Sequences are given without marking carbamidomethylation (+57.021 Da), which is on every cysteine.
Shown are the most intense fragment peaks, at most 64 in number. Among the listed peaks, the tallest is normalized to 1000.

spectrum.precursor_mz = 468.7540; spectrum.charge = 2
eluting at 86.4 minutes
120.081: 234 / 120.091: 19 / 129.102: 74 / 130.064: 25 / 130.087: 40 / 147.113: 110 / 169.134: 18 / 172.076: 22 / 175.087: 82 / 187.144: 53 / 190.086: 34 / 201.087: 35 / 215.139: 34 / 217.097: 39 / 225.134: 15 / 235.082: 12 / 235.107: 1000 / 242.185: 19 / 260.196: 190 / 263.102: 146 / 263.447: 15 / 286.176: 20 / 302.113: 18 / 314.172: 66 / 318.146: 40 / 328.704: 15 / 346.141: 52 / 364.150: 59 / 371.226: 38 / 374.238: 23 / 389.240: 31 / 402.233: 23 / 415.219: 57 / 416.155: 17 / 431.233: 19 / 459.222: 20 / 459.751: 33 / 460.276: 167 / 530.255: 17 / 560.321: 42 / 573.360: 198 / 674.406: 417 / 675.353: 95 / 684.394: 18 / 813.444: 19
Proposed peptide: DFTLAELK
Reliability: very strong
Formula: C43H69N9O14
Theoretical neutral mass: 935.4964 Da
Precursor error: -3.1 ppm
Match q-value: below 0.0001
From protein: Membrane-associated progesterone receptor component 1 (Pgrmc1, A0A3L7H5N7)
Species: Cricetulus griseus
Annotated peaks: 235.11: a2, 674.41: y6, 120.08: imm. F, 573.36: y5, 260.20: y2, 460.28: y4, 263.10: b2, 147.11: y1, 129.10: y1-H2O, 314.17: int LAE, 364.15: b3, 415.22: int TLAE, 187.14: int TL-CO, 346.14: b3-H2O, 130.09: y1-NH3, 371.23: y3-H2O, 201.09: int AE, 215.14: int TL, 459.75: parent-H2O^2, 389.24: y3, 402.23: y7-H2O^2, 459.22: b4-H2O, 286.18: int TLA, 242.19: y2-H2O, 530.26: b5-H2O, 328.70: y6-H2O^2

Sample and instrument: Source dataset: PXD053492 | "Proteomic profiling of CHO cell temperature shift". Sample origin: Cricetulus griseus. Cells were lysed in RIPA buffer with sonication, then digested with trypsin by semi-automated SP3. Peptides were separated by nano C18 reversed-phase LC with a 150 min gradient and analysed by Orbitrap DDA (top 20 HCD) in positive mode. Sample conditions: strain: CHO-K1 (monoclonal antibody producing); material: cells; medium: SFM-II; treatment: 37 °C (no shift). Digestion: trypsin. Data were collected with HCD fragmentation on Orbitrap Eclipse.